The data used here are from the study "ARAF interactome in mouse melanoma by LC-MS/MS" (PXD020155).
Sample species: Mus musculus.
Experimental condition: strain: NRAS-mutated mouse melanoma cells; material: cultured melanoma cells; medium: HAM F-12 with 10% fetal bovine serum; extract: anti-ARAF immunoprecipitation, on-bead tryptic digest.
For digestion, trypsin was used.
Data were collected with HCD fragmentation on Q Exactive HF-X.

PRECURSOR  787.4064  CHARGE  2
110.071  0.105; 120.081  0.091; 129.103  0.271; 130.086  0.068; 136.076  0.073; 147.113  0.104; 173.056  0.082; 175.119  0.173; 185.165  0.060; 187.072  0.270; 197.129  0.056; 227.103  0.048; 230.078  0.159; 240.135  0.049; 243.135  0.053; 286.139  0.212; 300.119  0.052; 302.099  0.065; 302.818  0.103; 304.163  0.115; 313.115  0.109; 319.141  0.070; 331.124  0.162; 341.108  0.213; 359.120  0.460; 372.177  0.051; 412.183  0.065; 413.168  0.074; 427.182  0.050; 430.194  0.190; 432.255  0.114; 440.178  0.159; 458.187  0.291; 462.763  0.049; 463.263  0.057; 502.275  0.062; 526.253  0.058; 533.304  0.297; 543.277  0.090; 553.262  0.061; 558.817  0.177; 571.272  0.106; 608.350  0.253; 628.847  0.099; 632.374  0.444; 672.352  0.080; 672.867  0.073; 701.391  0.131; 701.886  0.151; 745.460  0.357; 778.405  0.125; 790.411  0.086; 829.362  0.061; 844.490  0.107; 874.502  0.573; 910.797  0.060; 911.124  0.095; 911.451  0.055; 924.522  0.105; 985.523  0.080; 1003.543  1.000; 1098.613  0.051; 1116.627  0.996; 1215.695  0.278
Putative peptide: GDGEVLEEIVTKER
Estimated confidence: very strong
Mods: none; Formula: C66H112N18O26; Share of listed intensity explained: 75%; Cleavages seen: 12 of 13; Measured neutral mass: 1572.798 Da
Peaks accounted for: {"1003.54": "y8", "1116.63": "y9", "874.50": "y7", "359.12": "b4", "632.37": "y5", "745.46": "y6", "533.30": "y4", "458.19": "b5", "1215.70": "y10", "187.07": "int GE", "608.35": "y10++", "341.11": "b4-H2O", "286.14": "int GEV", "430.19": "a5", "558.82": "y9++", "175.12": "y1", "331.12": "a4", "440.18": "b5-H2O", "230.08": "b3", "778.41": "prec-H2O++", "304.16": "y2", "432.26": "y3", "571.27": "b6", "543.28": "a6", "173.06": "b2", "985.52": "y8-H2O", "672.87": "y11++", "302.10": "int DGE", "502.28": "y8++", "553.26": "b6-H2O", "829.36": "b8", "243.14": "int LE", "372.18": "int LEE", "1098.61": "y9-H2O"}